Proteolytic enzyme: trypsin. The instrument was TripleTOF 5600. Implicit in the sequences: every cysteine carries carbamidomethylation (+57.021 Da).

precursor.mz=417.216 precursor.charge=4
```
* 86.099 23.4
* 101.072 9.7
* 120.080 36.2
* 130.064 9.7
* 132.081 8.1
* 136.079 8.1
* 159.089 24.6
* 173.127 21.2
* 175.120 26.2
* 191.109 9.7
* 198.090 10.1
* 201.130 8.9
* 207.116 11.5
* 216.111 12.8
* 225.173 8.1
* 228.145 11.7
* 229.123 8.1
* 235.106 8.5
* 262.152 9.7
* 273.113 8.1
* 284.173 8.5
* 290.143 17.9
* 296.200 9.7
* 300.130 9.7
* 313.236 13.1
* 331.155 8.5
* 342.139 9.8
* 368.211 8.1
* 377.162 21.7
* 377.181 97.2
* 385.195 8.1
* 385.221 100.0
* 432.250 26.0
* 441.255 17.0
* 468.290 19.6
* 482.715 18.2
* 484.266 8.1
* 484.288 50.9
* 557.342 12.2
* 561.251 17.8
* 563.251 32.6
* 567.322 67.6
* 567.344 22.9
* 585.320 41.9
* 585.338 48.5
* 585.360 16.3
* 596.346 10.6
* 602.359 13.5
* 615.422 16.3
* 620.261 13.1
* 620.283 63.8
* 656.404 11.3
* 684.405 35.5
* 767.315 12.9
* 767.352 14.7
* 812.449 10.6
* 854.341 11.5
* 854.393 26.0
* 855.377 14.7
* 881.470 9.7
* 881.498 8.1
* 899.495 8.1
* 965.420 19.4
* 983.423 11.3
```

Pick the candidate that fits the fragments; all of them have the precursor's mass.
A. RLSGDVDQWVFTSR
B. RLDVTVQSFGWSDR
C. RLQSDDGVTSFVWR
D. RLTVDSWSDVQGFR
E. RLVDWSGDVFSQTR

Option B.

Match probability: 0.99
Fragment annotation: 175.120 -> y1; 290.143 -> y2; 377.181 -> y3; 563.251 -> y4; 620.283 -> y5; 767.352 -> y6; 854.393 -> y7; 385.221 -> b3; 484.288 -> b4; 585.338 -> b5; 684.405 -> b6; 812.449 -> b7; 899.495 -> b8; 965.420 -> y8-17; 482.715 -> y8-18^2+; 567.322 -> b5-18; 881.470 -> b8-18; 557.342 -> a5; 86.099 -> immonium L/I; 101.072 -> immonium Q; 120.080 -> immonium F; 159.089 -> immonium W